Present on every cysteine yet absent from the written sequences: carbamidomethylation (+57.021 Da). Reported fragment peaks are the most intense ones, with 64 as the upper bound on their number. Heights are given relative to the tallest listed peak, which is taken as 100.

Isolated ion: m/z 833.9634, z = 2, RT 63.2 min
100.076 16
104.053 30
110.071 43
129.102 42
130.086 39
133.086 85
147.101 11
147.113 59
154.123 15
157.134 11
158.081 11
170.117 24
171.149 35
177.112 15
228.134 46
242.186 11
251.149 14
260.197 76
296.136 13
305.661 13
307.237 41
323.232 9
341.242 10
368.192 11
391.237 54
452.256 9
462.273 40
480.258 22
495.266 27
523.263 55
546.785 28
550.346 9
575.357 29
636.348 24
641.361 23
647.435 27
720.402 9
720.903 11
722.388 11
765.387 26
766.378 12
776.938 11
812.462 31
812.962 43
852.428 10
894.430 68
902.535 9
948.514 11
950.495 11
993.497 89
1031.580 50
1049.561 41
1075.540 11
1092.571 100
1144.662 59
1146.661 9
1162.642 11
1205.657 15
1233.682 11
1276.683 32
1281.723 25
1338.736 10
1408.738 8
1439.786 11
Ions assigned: y(1) at 147.113 | y(2) at 260.197 | y(3) at 391.237 | y(4) at 462.273 | y(5) at 575.357 | y(8) at 902.535 | y(9) at 1031.580 | y(10) at 1144.662 | y(11) at 1281.723 | y(11)²⁺ at 641.361 | y(12) at 1338.736 | y(13) at 1439.786 | y(13)²⁺ at 720.402 | y(14)²⁺ at 776.938 | b(2) at 228.134 | b(5) at 523.263 | b(6) at 636.348 | b(7) at 765.387 | b(8) at 894.430 | b(9) at 993.497 | b(10) at 1092.571 | b(10)²⁺ at 546.785 | b(11) at 1205.657 | b(12) at 1276.683 | y(1)-H2O at 129.102 | y(1)-NH3 at 130.086 | y(2)-H2O at 242.186 | b(4)-H2O at 368.192 | a(5) at 495.266 | internal-HL at 251.149 | internal-TGH at 296.136 | immonium M at 104.053 | immonium H at 110.071 | y(13)²⁺ iso1 at 720.903
Ranked matches:
1. (carb)-ALTGHLEEVVLAMLK (0.80)
Precursor neutral mass: 1665.912 Da

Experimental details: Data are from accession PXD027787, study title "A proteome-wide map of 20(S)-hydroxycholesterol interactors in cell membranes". The sample was prepared from Mus musculus. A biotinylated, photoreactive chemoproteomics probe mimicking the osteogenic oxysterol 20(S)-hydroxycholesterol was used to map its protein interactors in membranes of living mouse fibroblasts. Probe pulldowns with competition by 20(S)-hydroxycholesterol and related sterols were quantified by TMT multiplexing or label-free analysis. Recorded for this sample: strain: NIH3T3; material: cell lysate; extract: biotinylated 20(S)-hydroxycholesterol probe pulldown. Proteins were digested with trypsin. These are HCD spectra.